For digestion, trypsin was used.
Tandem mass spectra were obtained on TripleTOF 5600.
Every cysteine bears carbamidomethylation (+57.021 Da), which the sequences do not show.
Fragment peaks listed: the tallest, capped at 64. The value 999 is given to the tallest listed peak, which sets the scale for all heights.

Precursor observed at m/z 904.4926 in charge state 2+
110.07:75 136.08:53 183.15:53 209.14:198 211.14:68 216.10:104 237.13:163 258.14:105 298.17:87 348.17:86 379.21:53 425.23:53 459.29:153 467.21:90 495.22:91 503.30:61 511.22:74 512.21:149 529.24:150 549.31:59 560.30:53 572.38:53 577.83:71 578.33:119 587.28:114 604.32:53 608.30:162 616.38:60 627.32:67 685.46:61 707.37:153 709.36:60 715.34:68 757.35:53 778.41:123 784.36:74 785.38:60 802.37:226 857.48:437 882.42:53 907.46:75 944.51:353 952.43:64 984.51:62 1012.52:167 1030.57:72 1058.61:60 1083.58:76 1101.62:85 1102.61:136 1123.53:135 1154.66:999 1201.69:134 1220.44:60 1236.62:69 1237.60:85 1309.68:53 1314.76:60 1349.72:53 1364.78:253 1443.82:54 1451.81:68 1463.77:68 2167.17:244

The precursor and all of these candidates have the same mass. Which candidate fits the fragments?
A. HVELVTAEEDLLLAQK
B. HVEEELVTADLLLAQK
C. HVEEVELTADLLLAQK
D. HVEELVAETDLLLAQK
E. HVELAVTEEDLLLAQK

D, HVEELVAETDLLLAQK. The b and y ions that match come to 8 for A, 8 for B, 8 for C, 14 for D and 7 for E.

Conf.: 99%
Identified fragments: 110.07 [imm. H]; 209.14 [a2]; 237.13 [b2]; 258.14 [y2-NH3]; 348.17 [b3-H2O]; 459.29 [y4]; 495.22 [b4]; 572.38 [y5]; 608.30 [b5]; 685.46 [y6]; 707.37 [b6]; 778.41 [b7]; 907.46 [b8]; 1030.57 [y9]; 1101.62 [y10]; 1123.53 [b10]; 1236.62 [b11]; 1349.72 [b12]